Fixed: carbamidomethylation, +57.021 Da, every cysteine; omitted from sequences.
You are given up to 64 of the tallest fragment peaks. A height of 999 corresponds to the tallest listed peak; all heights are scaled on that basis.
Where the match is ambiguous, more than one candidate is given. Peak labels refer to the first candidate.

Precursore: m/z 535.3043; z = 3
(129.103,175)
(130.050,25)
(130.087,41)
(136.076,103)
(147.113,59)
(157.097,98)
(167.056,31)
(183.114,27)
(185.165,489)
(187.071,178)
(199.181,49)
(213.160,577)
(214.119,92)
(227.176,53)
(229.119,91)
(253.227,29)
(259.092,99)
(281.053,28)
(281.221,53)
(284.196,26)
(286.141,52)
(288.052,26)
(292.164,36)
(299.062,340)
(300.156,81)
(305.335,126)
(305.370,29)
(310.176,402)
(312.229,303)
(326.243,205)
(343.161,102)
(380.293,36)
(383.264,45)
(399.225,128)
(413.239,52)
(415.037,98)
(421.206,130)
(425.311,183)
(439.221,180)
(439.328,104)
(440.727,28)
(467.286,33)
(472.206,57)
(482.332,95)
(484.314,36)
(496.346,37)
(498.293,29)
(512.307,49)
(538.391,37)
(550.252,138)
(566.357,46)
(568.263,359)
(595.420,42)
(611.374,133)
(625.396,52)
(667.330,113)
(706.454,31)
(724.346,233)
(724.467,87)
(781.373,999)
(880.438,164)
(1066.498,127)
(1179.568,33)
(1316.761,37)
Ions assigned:
| m/z | ion |
|---|---|
| 129.103 | y1-H2O |
| 130.087 | y1-NH3 |
| 136.076 | immonium Y |
| 147.113 | y1 |
| 157.097 | int VG |
| 185.165 | a2 |
| 187.071 | int GE |
| 199.181 | int LL-CO |
| 213.160 | b2 |
| 214.119 | int VGG |
| 227.176 | int LL |
| 229.119 | int EV |
| 259.092 | int EE |
| 284.196 | int LLG |
| 286.141 | int GEV |
| 292.164 | y2-H2O |
| 300.156 | int LGE |
| 310.176 | y2 |
| 312.229 | b3 |
| 326.243 | int LVL |
| 343.161 | int GEVG |
| 383.264 | int VLLG |
| 399.225 | int LGEV |
| 413.239 | int LLGE |
| 421.206 | y3-H2O |
| 425.311 | b4 |
| 439.221 | y3 |
| 439.328 | int LVLL |
| 440.727 | y8^2+ |
| 538.391 | b5 |
| 550.252 | y4-H2O |
| 568.263 | y4 |
| 595.420 | b6 |
| 667.330 | y5 |
| 706.454 | b7-H2O |
| 724.346 | y6 |
| 724.467 | b7 |
| 781.373 | y7 |
| 880.438 | y8 |
| 1066.498 | y10 |
| 1179.568 | y11 |
Shortlist:
1) VLVLLGEVGGVEEYK, very strong
Theoretical neutral mass: 1602.8869 Da; Precursor error: +2.6 ppm; Backbone bonds with an ion: 13 of 14; Precursor neutral mass: 1602.891 Da; Order not fixed by the main ion series: V1-L2

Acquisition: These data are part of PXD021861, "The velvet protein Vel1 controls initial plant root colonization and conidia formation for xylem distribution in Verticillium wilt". Taxonomy: Verticillium dahliae JR2. Sample conditions: strain: JR2; material: vegetative mycelium; medium: potato dextrose medium; time: 72 h growth; extract: GFP-Trap affinity pull-down eluate. Digestion: trypsin. These are HCD spectra acquired on Q Exactive HF.